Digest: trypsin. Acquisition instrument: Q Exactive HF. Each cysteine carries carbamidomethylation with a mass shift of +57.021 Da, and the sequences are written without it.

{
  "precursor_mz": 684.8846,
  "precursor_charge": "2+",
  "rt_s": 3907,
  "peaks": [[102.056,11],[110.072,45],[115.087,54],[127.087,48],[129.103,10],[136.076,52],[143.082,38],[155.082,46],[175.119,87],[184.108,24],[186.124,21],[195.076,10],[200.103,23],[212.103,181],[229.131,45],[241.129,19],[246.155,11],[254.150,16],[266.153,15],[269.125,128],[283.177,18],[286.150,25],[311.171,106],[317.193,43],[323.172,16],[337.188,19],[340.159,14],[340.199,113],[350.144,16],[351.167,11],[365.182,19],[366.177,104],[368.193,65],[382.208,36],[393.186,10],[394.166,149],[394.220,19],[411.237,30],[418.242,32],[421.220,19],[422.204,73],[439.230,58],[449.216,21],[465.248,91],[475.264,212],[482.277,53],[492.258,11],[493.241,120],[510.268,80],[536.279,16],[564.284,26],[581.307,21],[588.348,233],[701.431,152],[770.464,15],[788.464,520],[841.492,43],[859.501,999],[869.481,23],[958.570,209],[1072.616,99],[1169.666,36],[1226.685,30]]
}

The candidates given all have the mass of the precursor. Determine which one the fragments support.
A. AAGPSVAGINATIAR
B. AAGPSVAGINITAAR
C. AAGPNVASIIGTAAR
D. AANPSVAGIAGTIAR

C fits best. b and y ions matched to peaks: 7 for A, 9 for B, 17 for C and 6 for D.

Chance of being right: 99%
Peak annotations: 175.119 y1+; 246.155 y2+; 317.193 y3+; 418.242 y4+; 475.264 y5+; 588.348 y6+; 701.431 y7+; 788.464 y8+; 859.501 y9+; 958.570 y10+; 1072.616 y11+; 1169.666 y12+; 1226.685 y13+; 143.082 b2+; 200.103 b3+; 510.268 b6+; 581.307 b7+; 229.131 y2-NH3+; 841.492 y9-H2O+; 393.186 b5-H2O+; 492.258 b6-H2O+; 493.241 b6-NH3+; 564.284 b7-NH3+; 115.087 a2+; 482.277 a6+; 127.087 int. GP-CO; 155.082 int. GP; 184.108 int. PN-CO; 212.103 int. PN; 269.125 int. GPN; 311.171 int. PNV; 340.159 int. AGPN; 368.193 int. GPNV; 382.208 int. PNVA